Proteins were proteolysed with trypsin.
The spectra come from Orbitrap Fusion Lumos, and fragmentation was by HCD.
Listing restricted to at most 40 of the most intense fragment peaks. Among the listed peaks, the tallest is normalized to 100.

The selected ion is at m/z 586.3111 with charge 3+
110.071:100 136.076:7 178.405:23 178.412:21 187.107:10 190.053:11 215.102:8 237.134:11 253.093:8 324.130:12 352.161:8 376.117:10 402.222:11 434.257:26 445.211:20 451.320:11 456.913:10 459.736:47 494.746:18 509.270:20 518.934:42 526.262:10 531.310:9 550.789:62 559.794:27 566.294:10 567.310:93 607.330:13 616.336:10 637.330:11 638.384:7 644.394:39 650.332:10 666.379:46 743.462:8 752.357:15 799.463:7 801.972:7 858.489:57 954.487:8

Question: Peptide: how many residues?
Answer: Its length is 13 residues.

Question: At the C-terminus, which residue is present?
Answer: Leucine or isoleucine (L/I).

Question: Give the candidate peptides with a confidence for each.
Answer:
- [TMTpro]-FDVHDVTLHADAI | 99%

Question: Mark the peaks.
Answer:
110.07 H immonium
187.11 internal-DV-CO
215.10 internal-DV
237.13 internal-VH
253.09 internal-HD
324.13 internal-HAD
352.16 internal-DVH
402.22 b4++
459.74 b5++
509.27 b6++
526.26 y5
550.79 b7-H2O++
559.79 b7++
567.31 b2
607.33 b8-H2O++
616.34 b8++
638.38 a3
666.38 b3
954.49 y9

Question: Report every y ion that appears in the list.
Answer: y5 and y9.